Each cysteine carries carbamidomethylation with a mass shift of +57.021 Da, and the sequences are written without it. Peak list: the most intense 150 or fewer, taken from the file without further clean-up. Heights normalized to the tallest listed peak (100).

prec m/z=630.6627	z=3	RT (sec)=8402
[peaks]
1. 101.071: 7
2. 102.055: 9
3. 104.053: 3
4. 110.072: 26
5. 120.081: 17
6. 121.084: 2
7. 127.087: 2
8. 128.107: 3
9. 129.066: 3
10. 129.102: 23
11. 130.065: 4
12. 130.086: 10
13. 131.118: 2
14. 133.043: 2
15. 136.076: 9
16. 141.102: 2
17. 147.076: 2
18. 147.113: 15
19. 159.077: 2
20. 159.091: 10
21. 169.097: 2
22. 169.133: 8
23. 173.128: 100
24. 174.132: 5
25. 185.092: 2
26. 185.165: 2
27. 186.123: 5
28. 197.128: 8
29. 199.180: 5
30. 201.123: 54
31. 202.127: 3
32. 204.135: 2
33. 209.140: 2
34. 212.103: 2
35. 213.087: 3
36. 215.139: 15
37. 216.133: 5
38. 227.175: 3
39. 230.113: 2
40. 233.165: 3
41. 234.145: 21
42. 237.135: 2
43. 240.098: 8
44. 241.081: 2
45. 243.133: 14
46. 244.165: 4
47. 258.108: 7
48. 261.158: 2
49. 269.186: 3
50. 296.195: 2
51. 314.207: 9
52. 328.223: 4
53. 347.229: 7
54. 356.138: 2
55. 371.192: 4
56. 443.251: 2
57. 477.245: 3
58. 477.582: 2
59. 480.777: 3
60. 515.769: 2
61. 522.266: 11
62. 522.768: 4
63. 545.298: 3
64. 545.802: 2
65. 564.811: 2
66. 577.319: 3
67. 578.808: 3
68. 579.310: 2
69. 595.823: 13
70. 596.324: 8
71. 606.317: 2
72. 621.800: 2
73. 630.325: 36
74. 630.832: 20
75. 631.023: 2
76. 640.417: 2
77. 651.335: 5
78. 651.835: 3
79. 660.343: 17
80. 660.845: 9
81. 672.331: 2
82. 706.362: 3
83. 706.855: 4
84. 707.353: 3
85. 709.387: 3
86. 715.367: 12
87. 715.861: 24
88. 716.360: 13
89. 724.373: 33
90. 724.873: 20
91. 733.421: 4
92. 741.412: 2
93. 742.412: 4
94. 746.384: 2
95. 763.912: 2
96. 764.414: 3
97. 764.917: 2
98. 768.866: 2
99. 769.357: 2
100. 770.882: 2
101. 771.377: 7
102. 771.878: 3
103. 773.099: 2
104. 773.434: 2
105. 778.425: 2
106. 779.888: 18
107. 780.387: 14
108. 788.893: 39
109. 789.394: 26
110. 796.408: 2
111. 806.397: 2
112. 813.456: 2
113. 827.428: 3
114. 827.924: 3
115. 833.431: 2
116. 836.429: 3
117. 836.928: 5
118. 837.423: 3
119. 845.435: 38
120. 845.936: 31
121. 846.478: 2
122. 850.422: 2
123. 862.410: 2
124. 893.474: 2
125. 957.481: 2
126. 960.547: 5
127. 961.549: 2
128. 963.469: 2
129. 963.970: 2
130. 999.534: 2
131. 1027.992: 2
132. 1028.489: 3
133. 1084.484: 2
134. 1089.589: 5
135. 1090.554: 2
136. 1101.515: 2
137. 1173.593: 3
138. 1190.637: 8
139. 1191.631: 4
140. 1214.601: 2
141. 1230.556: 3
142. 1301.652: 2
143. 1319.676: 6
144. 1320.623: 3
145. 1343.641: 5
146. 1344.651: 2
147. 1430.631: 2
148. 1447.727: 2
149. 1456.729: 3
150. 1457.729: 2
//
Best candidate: SLLEQETENLRTEISK
Confidence: 0.99
Competing matches: none in contention
Modifications: none
Molecular formula: C79H136N22O31
Monoisotopic mass: 1888.9742 Da
Matched intensity: 67%
Taxon: Homo sapiens
Measured neutral mass: 1888.966 Da
Assigned peaks:
- y1, 147.113
- y2, 234.145
- y3, 347.229
- y5, 577.319
- y6, 733.421
- y8, 960.547
- y8(2+), 480.777
- y9, 1089.589
- y9(2+), 545.298
- y10, 1190.637
- y10(2+), 595.823
- y11, 1319.676
- y11(2+), 660.343
- y12, 1447.727
- y12(2+), 724.373
- y13(2+), 788.893
- y14(2+), 845.435
- b2, 201.123
- b3, 314.207
- b4, 443.251
- y1-H2O, 129.102
- y1-NH3, 130.086
- y2-H2O, 216.133
- y11-H2O(2+), 651.335
- y12-H2O(2+), 715.367
- y12-NH3(2+), 715.861
- y13-H2O(2+), 779.888
- y14-H2O(2+), 836.429
- y14-NH3(2+), 836.928
- b3-H2O, 296.195
- a2, 173.128
- int. LL-CO, 199.180
- int. LE-CO, 215.139
- int. LL, 227.175
- int. EQ-CO, 230.113
- int. EQ-H2O, 240.098
- int. LE, 243.133
- int. EQ, 258.108
- int. LEQ, 371.192
- imm Q, 101.071
- imm E, 102.055
- a2 M+1, 174.132
- b2 M+1, 202.127
- y9(2+) M+1, 545.802
- y10(2+) M+1, 596.324
- y11-H2O(2+) M+1, 651.835
- y11(2+) M+1, 660.845
- y12-NH3(2+) M+1, 716.360
- y12(2+) M+1, 724.873
- y13-H2O(2+) M+1, 780.387
- y13(2+) M+1, 789.394
- y14-NH3(2+) M+1, 837.423
- y14(2+) M+1, 845.936
- y8 M+1, 961.549
- y10 M+1, 1191.631

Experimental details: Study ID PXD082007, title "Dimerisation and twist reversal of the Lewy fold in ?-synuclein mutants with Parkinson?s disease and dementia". Sample from Homo sapiens. The sample: material: brain; extract: sarkosyl-insoluble fraction; method: label-free LC-MS/MS, Q Exactive Plus. The peptides result from digestion with trypsin. For these spectra the fragmentation method was HCD.